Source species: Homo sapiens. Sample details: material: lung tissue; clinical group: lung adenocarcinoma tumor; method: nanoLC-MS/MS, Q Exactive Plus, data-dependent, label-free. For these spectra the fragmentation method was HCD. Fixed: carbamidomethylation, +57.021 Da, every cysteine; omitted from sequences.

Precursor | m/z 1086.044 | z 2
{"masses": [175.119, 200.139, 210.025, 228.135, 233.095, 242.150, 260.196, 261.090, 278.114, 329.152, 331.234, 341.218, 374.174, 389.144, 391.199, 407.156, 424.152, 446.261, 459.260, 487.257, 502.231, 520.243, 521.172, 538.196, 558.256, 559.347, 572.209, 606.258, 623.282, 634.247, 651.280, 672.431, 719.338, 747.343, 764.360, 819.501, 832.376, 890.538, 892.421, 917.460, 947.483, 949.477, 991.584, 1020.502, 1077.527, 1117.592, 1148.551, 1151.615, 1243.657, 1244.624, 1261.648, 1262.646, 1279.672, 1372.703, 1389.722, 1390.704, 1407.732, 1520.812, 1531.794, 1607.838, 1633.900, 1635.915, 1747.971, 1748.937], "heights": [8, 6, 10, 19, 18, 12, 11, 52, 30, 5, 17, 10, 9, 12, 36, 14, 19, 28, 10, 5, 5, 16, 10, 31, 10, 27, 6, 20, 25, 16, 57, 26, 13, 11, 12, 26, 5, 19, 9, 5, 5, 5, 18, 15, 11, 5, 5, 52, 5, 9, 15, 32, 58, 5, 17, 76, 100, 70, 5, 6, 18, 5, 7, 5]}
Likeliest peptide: MEYNLIQQCTAFLLDALK (high, 99%)
Formula: C97H155N23O29S2
Monoisotopic mass: 2170.0802 Da
Matched intensity: 85%
Species: Homo sapiens
Stretches of unproven order: M1-E2, L17-K18
Interpreted peaks: y_2 (260.196) | y_3 (331.234) | y_4 (446.261) | y_5 (559.347) | y_6 (672.431) | y_7 (819.501) | y_8 (890.538) | y_9 (991.584) | y_10 (1151.615) | y_11 (1279.672) | y_12 (1407.732) | y_13 (1520.812) | y_14 (1633.900) | b_2 (261.090) | b_3 (424.152) | b_4 (538.196) | b_5 (651.280) | b_6 (764.360) | b_7 (892.421) | y_11-H2O (1261.648) | y_11-NH3 (1262.646) | y_12-H2O (1389.722) | y_12-NH3 (1390.704) | y_16-NH3++ (947.483) | b_4-NH3 (521.172) | b_5-NH3 (634.247) | b_6-NH3 (747.343) | a_2 (233.095) | a_5 (623.282) | precursor-NH3++ (1077.527) | int NL-CO (200.139) | int NL (228.135) | int IQ (242.150) | int YN (278.114) | int NLI (341.218) | int EYN-H2O (389.144) | int YNL (391.199) | int EYN (407.156) | int EYNL (520.243)